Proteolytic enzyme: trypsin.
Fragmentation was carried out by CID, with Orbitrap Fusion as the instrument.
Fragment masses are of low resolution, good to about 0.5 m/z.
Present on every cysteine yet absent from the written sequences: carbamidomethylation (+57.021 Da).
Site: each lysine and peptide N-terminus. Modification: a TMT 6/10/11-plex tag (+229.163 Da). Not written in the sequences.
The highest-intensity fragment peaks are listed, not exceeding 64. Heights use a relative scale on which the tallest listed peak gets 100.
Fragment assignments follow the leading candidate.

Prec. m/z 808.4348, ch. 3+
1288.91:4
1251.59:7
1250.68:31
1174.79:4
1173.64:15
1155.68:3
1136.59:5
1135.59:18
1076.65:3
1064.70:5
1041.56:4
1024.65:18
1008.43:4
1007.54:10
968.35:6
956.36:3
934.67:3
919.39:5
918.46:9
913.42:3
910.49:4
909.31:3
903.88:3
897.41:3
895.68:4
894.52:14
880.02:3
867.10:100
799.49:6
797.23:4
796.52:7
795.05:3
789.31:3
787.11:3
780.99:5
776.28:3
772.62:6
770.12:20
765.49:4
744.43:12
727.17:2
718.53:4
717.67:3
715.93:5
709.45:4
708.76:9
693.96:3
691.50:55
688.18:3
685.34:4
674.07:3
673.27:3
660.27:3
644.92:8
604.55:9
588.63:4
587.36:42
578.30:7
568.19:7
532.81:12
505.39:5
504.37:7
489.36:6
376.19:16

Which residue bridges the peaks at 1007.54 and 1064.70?
The two peaks differ by 57.16; this matches glycine (G), residue mass 57.02.

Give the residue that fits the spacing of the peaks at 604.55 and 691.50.
The gap comes to 86.95. The residue that fits is serine (S), residue mass 87.03.

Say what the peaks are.
376.19: y1, 489.36: y2, 532.81: b7 2+, 587.36: y9 2+, 604.55: y3, 644.92: y10 2+, 691.50: y4, 708.76: y12 2+ or b11-H2O 2+, 744.43: b12-H2O 2+, 765.49: y13 2+, 867.10: b14 2+, 894.52: b5, 895.68: b5 M+1, 910.49: b15 2+, 918.46: y6, 919.39: y6 M+1, 1007.54: b6, 1008.43: b6 M+1, 1024.65: b17 2+, 1064.70: b7, 1076.65: y8, 1135.59: b8, 1136.59: b8 M+1, 1173.64: y9, 1174.79: y9 M+1, 1250.68: b9, 1251.59: b9 M+1

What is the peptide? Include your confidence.
DWYSILGADPSANISDLK, near certain

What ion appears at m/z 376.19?
What appears at m/z 376.19 is y1, namely the last residue (K), charge 1+.

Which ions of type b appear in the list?
b5, b6, b7, b8, b9, b14, b15 and b17.

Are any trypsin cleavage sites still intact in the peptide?
None present.

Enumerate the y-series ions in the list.
y1, y2, y3, y4, y6, y8, y9, y10 and y13.